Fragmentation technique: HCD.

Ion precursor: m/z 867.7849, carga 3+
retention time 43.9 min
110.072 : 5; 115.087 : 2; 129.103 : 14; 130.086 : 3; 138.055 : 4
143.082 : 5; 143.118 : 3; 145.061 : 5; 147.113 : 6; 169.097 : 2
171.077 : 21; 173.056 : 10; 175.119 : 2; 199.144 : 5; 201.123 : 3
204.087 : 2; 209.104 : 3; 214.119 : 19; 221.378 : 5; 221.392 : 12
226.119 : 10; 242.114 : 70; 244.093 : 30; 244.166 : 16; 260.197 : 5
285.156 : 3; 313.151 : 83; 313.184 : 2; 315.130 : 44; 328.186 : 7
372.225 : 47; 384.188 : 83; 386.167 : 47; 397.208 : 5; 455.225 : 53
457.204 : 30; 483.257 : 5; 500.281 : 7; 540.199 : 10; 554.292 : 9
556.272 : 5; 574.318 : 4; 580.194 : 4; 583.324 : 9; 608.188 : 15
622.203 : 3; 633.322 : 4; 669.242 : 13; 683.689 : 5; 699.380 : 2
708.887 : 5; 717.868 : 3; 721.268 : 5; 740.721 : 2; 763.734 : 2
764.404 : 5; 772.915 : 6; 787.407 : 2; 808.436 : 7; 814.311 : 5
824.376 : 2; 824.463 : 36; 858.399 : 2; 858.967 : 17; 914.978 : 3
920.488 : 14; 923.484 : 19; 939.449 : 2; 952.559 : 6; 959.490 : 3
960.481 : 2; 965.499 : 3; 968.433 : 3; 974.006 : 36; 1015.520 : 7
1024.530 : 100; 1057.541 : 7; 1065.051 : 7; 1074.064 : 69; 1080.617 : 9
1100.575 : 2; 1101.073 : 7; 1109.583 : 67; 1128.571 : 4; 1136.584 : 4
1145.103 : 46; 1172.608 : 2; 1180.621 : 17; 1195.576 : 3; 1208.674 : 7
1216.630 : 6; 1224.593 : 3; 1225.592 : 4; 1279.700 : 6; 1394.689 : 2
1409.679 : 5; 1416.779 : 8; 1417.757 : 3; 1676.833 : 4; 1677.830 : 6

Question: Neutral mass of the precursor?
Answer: Computed: 2600.333 Da. Method: (m/z − 1.00728) × 3.

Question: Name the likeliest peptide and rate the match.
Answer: [Acetyl]-GAAAAAVTTETAQHAQGAKPQVQPQK
Confidence: confident
Other possibilities: none close

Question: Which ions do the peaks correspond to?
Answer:
  147.113 y1
  372.225 y3
  500.281 y4
  824.463 y7
  952.559 y8
  1080.617 y10
  1208.674 y11
  1416.779 y13
  708.887 y13 2+
  772.915 y14 2+
  808.436 y15 2+
  858.967 y16 2+
  923.484 y17 2+
  974.006 y18 2+
  1024.530 y19 2+
  1074.064 y20 2+
  1109.583 y21 2+
  1145.103 y22 2+
  1180.621 y23 2+
  171.077 b2
  242.114 b3
  313.151 b4
  384.188 b5
  455.225 b6
  554.292 b7
  129.103 y1-H2O
  130.086 y1-NH3
  483.257 y4-NH3
  764.404 y14-NH3 2+
  914.978 y17-NH3 2+
  965.499 y18-NH3 2+
  1015.520 y19-H2O 2+
  1065.051 y20-H2O 2+
  1100.575 y21-H2O 2+
  1101.073 y21-NH3 2+
  1136.584 y22-NH3 2+
  143.082 a2
  214.119 a3
  285.156 a4
  201.123 int. VT
  209.104 int. HA
  226.119 int. PQ
  110.072 immonium H

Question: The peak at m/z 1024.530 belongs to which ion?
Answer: m/z 1024.530 = y19 2+; the last 19 residues (TTETAQHAQGAKPQVQPQK), charge 2+.